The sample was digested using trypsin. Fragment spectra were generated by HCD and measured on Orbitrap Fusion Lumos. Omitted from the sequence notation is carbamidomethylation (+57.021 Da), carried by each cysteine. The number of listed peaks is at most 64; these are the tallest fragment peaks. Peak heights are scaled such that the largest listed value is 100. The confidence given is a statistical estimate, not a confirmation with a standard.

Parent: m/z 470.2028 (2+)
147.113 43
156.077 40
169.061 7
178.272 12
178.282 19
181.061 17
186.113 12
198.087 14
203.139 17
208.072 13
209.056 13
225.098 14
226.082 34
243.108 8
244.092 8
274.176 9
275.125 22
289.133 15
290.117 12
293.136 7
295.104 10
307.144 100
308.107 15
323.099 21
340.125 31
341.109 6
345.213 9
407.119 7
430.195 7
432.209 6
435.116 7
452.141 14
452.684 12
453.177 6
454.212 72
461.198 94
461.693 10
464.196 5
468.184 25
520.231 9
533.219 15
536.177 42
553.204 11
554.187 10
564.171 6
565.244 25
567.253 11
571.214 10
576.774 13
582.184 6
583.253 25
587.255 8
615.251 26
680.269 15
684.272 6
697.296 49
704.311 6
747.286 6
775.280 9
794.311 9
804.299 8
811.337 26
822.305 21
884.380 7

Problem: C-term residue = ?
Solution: Lysine, symbol K.

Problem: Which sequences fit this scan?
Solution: QNNEFCK, probability 99%

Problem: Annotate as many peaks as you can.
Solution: y2 (307.144) | prec-H2O 2+ (461.198) | y3 (454.212) | y5 (697.296) | y1 (147.113) | b2-NH3 (226.082) | b3-NH3 (340.125) | b5-H2O (615.251) | y6 (811.337) | y4 (583.253) | b4-H2O (468.184) | y4-H2O (565.244) | y2-H2O (289.133) | int(FC) (308.107) | y5-NH3 (680.269) | b2-H2O (225.098) | y2-NH3 (290.117) | prec-NH3 2+ (461.693) | b6-H2O (775.280) | y6-NH3 (794.311) | b2 (243.108) | int(NE) (244.092)

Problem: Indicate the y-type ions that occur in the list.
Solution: y1, y2, y3, y4, y5 and y6.

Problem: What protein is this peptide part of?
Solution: Folliculin-interacting protein 1 (FNIP1, Q8TF40, Homo sapiens), residues 880 to 886.

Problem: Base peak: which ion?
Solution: At m/z 307.144: y2, corresponding to the last 2 residues (CK), charge 1+.